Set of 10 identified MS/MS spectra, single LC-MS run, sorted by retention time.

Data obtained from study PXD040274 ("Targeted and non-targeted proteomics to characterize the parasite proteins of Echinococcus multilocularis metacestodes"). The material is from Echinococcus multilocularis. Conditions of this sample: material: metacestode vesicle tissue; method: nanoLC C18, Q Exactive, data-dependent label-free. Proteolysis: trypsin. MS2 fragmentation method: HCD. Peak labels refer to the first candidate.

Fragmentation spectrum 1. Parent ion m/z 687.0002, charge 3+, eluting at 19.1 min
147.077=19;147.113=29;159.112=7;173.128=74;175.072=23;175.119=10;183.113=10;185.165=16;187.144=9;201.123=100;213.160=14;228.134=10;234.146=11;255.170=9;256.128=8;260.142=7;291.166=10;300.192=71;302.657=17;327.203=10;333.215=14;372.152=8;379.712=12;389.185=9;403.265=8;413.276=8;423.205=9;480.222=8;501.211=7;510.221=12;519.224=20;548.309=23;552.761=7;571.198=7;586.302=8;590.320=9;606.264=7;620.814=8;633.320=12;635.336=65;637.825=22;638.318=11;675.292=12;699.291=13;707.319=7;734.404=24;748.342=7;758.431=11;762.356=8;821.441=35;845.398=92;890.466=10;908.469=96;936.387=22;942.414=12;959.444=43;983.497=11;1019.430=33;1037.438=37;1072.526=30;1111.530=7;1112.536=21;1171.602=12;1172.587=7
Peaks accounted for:
* 147.113 = y1 +K
* 333.215 = y3 +SV
* 548.309 = y5 +SQ
* 635.336 = y6 +S
* 734.404 = y7 +V
* 821.441 = y8 +S
* 908.469 = y9 +S
* 175.072 = b2 +SS
* 707.319 = b7
* 936.387 = b10 +GGD
* 1037.438 = b11 +T
* 519.224 = b11++
* 890.466 = y9-H2O
* 1019.430 = b11-H2O
* 510.221 = b11-H2O++
* 147.077 = a2
Call: SSSTKDTGGDTISSVSSQSVK at M+1, high, 99%

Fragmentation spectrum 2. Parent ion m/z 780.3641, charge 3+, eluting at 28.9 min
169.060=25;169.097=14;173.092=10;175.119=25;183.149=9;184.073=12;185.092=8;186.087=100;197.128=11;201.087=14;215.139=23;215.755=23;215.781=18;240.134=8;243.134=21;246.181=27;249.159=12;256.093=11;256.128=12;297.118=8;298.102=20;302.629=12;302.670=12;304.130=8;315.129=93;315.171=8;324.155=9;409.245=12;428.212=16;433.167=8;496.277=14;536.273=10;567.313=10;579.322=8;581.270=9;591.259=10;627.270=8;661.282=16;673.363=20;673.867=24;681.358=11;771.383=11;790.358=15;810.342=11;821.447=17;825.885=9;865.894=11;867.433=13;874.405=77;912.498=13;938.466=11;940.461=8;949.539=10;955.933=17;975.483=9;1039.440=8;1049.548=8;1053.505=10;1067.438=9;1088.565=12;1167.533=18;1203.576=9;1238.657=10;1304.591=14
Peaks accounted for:
* 246.181 = y2 +VK
* 409.245 = y3 +Y
* 496.277 = y4 +S
* 567.313 = y5 +A
* 681.358 = y6 +N
* 867.433 = y7 +W
* 938.466 = y8 +A
* 1053.505 = y9 +D
* 1167.533 = y10 +N
* 1304.591 = y11 +H
* 790.358 = y14++ +SST
* 825.885 = y15++ +A
* 874.405 = y16++ +P
* 955.933 = y17++ +Y
* 186.087 = b2 +NA
* 315.129 = b3 +E
* 428.212 = b4 +L
* 865.894 = y16-NH3++
* 169.060 = b2-NH3
* 297.118 = b3-H2O
* 298.102 = b3-NH3
* 169.097 = int(PA)
* 173.092 = int(AE-CO)
* 201.087 = int(AE)
* 215.139 = int(EL-CO)
* 243.134 = int(EL)
* 256.128 = int(PAS)
* 581.270 = int(PASSTH)
Call: NAELYPASSTHNDAWNASYVK at M+1, high, 99%

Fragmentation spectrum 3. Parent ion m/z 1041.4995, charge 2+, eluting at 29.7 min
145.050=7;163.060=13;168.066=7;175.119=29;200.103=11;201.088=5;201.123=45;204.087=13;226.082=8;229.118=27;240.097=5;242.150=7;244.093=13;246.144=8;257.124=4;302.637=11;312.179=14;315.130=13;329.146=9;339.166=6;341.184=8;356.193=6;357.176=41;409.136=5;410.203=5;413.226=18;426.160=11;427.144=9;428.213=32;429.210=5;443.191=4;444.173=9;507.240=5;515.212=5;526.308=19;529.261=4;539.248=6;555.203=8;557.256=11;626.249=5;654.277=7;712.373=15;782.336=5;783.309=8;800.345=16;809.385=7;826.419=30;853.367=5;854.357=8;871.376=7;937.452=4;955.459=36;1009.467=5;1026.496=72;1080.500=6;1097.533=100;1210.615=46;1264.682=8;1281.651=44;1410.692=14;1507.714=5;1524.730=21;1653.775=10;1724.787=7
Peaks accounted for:
* 175.119 = y1 +R
* 312.179 = y2 +H
* 413.226 = y3 +T
* 526.308 = y4 +L
* 712.373 = y6 +GE
* 826.419 = y7 +N
* 955.459 = y8 +E
* 1026.496 = y9 +A
* 1097.533 = y10 +A
* 1210.615 = y11 +L
* 1281.651 = y12 +A
* 1410.692 = y13 +E
* 1524.730 = y14 +N
* 1653.775 = y15 +E
* 229.118 = b2 +DL
* 357.176 = b3 +Q
* 428.213 = b4 +A
* 557.256 = b5 +E
* 800.345 = b7 +NE
* 871.376 = b8 +A
* 809.385 = y7-NH3
* 937.452 = y8-H2O
* 1009.467 = y9-NH3
* 1080.500 = y10-NH3
* 1507.714 = y14-NH3
* 339.166 = b3-H2O
* 410.203 = b4-H2O
* 539.248 = b5-H2O
* 654.277 = b6-NH3
* 782.336 = b7-H2O
* 783.309 = b7-NH3
* 853.367 = b8-H2O
* 854.357 = b8-NH3
* 201.123 = a2
* 529.261 = a5
* 200.103 = int(QA)
* 201.088 = int(AE)
* 226.082 = int(EN-H2O)
* 242.150 = int(LQ)
* 244.093 = int(EN)
* 315.130 = int(AEN)
* 329.146 = int(QAE)
* 443.191 = int(QAEN)
* 444.173 = int(AENE)
Call: DLQAENEALAAENGELTHR at M+1, high, 99%

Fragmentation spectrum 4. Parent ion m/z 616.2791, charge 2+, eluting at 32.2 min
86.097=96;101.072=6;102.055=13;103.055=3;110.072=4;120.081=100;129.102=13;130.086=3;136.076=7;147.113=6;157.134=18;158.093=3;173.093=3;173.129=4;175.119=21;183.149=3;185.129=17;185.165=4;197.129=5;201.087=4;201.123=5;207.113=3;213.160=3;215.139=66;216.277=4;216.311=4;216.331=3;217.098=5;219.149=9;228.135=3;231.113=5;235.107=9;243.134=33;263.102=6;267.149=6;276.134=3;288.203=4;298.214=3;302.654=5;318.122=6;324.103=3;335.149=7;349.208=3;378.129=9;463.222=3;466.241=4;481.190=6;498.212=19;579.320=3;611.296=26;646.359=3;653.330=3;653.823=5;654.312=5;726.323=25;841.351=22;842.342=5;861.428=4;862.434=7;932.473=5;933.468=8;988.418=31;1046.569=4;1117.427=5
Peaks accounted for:
* 175.119 = y1 +R
* 335.149 = y2 +C(cam)
* 498.212 = y3 +Y
* 611.296 = y4 +I
* 726.323 = y5 +D
* 841.351 = y6 +D
* 988.418 = y7 +F
* 243.134 = b2 +LE
* 158.093 = y1-NH3
* 318.122 = y2-NH3
* 481.190 = y3-NH3
* 215.139 = a2
* 235.107 = int(FD-CO)
* 263.102 = int(FD)
* 324.103 = int(YC(cam))
* 378.129 = int(FDD)
* 86.097 = immonium L/I
* 102.055 = immonium E
* 120.081 = immonium F
* 136.076 = immonium Y
Call: LEFDDIYC(cam)R at M+1, high, 99%

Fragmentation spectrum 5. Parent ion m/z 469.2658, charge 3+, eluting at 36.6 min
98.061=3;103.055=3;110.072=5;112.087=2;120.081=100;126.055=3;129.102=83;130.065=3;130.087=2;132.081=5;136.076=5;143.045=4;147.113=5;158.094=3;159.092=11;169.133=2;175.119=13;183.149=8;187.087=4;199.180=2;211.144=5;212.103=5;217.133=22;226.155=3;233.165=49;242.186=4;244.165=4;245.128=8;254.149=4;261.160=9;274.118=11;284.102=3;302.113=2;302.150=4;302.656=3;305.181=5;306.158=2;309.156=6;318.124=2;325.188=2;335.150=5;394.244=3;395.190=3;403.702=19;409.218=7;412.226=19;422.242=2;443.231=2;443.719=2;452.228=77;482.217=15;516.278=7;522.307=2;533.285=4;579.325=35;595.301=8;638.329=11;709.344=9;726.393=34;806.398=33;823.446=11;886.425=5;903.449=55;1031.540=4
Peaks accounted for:
* 175.119 = y1 +R
* 335.150 = y2 +C(cam)
* 482.217 = y3 +F
* 595.301 = y4 +I
* 709.344 = y5 +N
* 806.398 = y6 +P
* 403.702 = y6++
* 903.449 = y7 +P
* 452.228 = y7++
* 1031.540 = y8 +K
* 516.278 = y8++
* 261.160 = b2 +LF
* 158.094 = y1-NH3
* 318.124 = y2-NH3
* 395.190 = y6-NH3++
* 886.425 = y7-NH3
* 443.719 = y7-NH3++
* 233.165 = a2
* 212.103 = int(PN)
* 226.155 = int(KP)
* 242.186 = int(IK)
* 309.156 = int(PPN)
* 325.188 = int(PNI)
* 422.242 = int(PPNI)
* 112.087 = immonium R-NH3
* 120.081 = immonium F
Call: LFIKPPNIFC(cam)R at M+1, high, 99%

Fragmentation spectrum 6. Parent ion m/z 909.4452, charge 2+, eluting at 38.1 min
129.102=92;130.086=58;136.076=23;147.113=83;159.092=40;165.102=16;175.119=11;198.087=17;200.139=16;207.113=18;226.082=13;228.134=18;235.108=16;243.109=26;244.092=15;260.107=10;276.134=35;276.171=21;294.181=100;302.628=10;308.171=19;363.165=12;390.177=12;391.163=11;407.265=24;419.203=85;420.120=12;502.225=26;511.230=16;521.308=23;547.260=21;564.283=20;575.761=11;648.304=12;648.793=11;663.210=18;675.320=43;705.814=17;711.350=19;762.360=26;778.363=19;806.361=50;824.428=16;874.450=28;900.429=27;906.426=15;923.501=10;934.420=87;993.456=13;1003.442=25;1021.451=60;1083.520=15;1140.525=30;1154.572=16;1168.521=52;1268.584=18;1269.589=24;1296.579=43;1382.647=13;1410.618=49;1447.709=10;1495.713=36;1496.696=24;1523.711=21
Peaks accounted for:
* 147.113 = y1 +K
* 294.181 = y2 +F
* 407.265 = y3 +L
* 521.308 = y4 +N
* 419.203 = b3 +RFD
* 547.260 = b4 +Q
* 675.320 = b5 +Q
* 806.361 = b6 +M
* 934.420 = b7 +Q
* 1021.451 = b8 +S
* 511.230 = b8++
* 1168.521 = b9 +F
* 1296.579 = b10 +Q
* 648.793 = b10++
* 1410.618 = b11 +N
* 705.814 = b11++
* 1523.711 = b12 +L
* 762.360 = b12++
* 129.102 = y1-H2O
* 130.086 = y1-NH3
* 276.171 = y2-H2O
* 1496.696 = y12-NH3
* 1003.442 = b8-H2O
* 502.225 = b8-H2O++
* 575.761 = b9-H2O++
* 778.363 = a6
* 906.426 = a7
* 993.456 = a8
* 1140.525 = a9
* 1268.584 = a10
* 1495.713 = a12
* 900.429 = precursor-NH3++
* 200.139 = int(NL-CO)
* 207.113 = int(SF-CO)
* 228.134 = int(NL)
* 235.108 = int(SF)
* 243.109 = int(QN)
* 244.092 = int(DQ)
* 260.107 = int(QM)
* 276.134 = int(FQ)
* 363.165 = int(QSF)
* 390.177 = int(FQN)
* 391.163 = int(FDQ)
* 1269.589 = a10 M+1
Call: RFDQQMQSFQNLFK at M+1, high, 99%

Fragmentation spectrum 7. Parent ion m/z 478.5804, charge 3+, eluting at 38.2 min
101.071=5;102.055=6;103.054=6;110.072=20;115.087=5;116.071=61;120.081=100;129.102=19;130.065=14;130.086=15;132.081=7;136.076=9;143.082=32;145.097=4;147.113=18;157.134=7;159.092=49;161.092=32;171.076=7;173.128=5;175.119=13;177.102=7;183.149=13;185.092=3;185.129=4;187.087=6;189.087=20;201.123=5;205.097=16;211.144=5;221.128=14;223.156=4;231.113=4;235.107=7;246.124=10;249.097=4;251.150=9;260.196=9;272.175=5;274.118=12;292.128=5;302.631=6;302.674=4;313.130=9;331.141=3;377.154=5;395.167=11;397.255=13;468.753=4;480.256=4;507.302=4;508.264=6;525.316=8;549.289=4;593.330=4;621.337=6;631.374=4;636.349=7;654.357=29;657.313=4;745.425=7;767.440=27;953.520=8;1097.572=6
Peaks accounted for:
* 147.113 = y1 +K
* 260.196 = y2 +L
* 397.255 = y3 +H
* 525.316 = y4 +Q
* 654.357 = y5 +E
* 767.440 = y6 +L
* 953.520 = y7 +W
* 1097.572 = y9 +GS
* 549.289 = y9++
* 189.087 = b2 +ST
* 129.102 = y1-H2O
* 130.086 = y1-NH3
* 507.302 = y4-H2O
* 636.349 = y5-H2O
* 468.753 = y7-NH3++
* 171.076 = b2-H2O
* 161.092 = a2
* 177.102 = int(FG-CO)
* 205.097 = int(FG)
* 223.156 = int(HL-CO)
* 246.124 = int(SW-CO)
* 251.150 = int(HL)
* 274.118 = int(SW)
* 292.128 = int(FGS)
* 313.130 = int(GSW-H2O)
* 331.141 = int(GSW)
* 377.154 = int(EQH-H2O)
* 395.167 = int(EQH)
* 101.071 = immonium Q
* 102.055 = immonium E
* 110.072 = immonium H
* 120.081 = immonium F
* 159.092 = immonium W
Call: STFGSWLEQHLK at M+1, high, 99%

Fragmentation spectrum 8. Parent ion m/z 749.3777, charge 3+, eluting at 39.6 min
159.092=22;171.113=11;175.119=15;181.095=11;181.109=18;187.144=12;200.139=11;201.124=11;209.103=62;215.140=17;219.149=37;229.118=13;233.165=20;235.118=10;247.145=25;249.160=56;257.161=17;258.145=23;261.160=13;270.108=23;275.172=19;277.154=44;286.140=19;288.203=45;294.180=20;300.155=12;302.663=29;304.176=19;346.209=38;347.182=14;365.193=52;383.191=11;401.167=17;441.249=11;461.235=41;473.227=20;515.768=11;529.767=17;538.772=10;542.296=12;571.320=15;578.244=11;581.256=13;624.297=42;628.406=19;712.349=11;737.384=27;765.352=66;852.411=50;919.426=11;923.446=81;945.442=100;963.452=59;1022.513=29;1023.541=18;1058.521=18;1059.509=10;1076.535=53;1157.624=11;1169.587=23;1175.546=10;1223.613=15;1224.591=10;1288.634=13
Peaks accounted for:
* 275.172 = y2 +QK
* 346.209 = y3 +A
* 461.235 = y4 +D
* 624.297 = y5 +Y
* 737.384 = y6 +L
* 852.411 = y7 +D
* 923.446 = y8 +A
* 1022.513 = y9 +V
* 1169.587 = y10 +F
* 365.193 = b3 +NLH
* 765.352 = b7
* 963.452 = b9 +PT
* 1076.535 = b10 +I
* 538.772 = b10++
* 1223.613 = b11 +F
* 257.161 = y2-H2O
* 258.145 = y2-NH3
* 347.182 = b3-H2O
* 945.442 = b9-H2O
* 473.227 = b9-H2O++
* 1058.521 = b10-H2O
* 1059.509 = b10-NH3
* 529.767 = b10-H2O++
* 200.139 = a2
* 171.113 = int(VA)
* 187.144 = int(TI-CO)
* 201.124 = int(DL-CO)
* 215.140 = int(TI)
* 219.149 = int(FV-CO)
* 229.118 = int(DL)
* 233.165 = int(IF-CO)
* 235.118 = int(HP)
* 247.145 = int(FV)
* 249.160 = int(LY-CO)
* 261.160 = int(IF)
* 277.154 = int(LY)
* 286.140 = int(PTS)
* 300.155 = int(ADL)
* 401.167 = int(PTSD)
Call: NLHPTSDPTIFVADLYDAQK at M+1, high, 99%

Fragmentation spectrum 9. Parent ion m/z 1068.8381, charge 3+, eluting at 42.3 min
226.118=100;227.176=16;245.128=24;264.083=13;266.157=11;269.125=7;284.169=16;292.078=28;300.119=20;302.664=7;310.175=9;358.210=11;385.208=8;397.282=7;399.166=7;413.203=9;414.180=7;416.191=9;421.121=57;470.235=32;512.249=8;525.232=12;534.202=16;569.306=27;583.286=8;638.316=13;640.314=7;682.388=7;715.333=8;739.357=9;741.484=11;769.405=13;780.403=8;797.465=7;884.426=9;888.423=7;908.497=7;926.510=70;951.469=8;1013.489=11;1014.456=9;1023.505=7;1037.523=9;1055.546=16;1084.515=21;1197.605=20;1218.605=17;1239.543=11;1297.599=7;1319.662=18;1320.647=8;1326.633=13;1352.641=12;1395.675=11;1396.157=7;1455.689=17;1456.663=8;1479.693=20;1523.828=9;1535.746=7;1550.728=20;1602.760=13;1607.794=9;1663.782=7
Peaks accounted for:
* 284.169 = y2 +HK
* 470.235 = y4 +GE
* 569.306 = y5 +V
* 682.388 = y6 +I
* 926.510 = y8 +PF
* 1055.546 = y9 +E
* 1218.605 = y10 +Y
* 1319.662 = y11 +T
* 1479.693 = y12 +C(cam)
* 1550.728 = y13 +A
* 1395.675 = y26++
* 414.180 = b4
* 1014.456 = b10
* 908.497 = y8-H2O
* 300.119 = int(PSD)
* 358.210 = int(PFI)
* 413.203 = int(PSDI)
* 525.232 = int(PQPSD)
* 638.316 = int(PQPSDI)
Call: GMPQPSDITSGPDSGLLAC(cam)TYEPFIVGEHK at M+1, fairly high, 90%

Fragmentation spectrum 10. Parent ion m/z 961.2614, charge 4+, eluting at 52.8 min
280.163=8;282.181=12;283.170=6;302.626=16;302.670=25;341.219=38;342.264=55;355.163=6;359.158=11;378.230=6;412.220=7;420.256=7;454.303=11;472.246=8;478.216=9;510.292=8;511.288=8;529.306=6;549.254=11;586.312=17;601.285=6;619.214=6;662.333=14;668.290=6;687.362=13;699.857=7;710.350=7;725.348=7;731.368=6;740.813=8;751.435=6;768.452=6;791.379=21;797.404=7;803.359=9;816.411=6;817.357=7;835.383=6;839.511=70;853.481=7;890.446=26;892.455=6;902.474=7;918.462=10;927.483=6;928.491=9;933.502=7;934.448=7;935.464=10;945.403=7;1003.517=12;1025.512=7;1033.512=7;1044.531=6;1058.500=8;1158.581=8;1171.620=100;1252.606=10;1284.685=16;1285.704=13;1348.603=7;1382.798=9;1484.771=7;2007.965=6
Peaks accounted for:
* 478.216 = y4
* 549.254 = y5 +A
* 662.333 = y6 +L
* 791.379 = y7 +E
* 890.446 = y8 +V
* 1003.517 = y9 +I
* 1171.620 = y11 +PA
* 586.312 = y11++
* 1284.685 = y12 +L
* 1285.704 = y24++
* 341.219 = b3 +LNI
* 454.303 = b4 +I
* 768.452 = b7 +SNL
* 751.435 = b7-NH3
* 282.181 = int(LPA)
* 510.292 = int(PAIVE)
Call: LNIISNLEC(cam)VNQVMGITQLSQSLLPAIVELAEDSK at M+2, fairly high, 90%